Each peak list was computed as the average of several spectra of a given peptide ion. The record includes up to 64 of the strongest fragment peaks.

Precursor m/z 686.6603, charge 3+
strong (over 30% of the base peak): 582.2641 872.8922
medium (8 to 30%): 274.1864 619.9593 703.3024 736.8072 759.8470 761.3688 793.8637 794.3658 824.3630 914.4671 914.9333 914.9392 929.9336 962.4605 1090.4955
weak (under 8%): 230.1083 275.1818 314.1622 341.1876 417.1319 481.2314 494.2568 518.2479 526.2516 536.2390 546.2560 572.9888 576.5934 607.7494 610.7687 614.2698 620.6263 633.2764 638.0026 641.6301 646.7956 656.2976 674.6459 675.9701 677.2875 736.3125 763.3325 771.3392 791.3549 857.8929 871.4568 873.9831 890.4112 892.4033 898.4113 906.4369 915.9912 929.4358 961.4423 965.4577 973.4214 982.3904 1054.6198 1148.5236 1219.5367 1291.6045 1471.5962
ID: EALPELWEEAEKDEDVR
Match confidence: 99%
Modified residues: none
Formula: C89H136N22O34
Monoisotopic mass: 2056.9589 Da
Share of listed intensity explained: 53%
Bond coverage: 13 of 16
Residues the ladder does not order: E1-A2, E14-D15, V16-R17
Fragment annotation:
mz,ion
274.1864,y2
314.1622,b3
481.2314,y8²⁺
518.2479,y4
526.2516,internal-PELW
582.2641,y14³⁺
619.9593,y15³⁺
633.2764,y5
703.3024,y11²⁺
759.8470,y12²⁺
761.3688,y6
824.3630,y13²⁺
872.8922,y14²⁺
890.4112,y7
929.4358,y15²⁺
961.4423,y8
1090.4955,y9
1219.5367,y10

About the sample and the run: Organism of origin: Zea mays. Fragmentation technique: CID.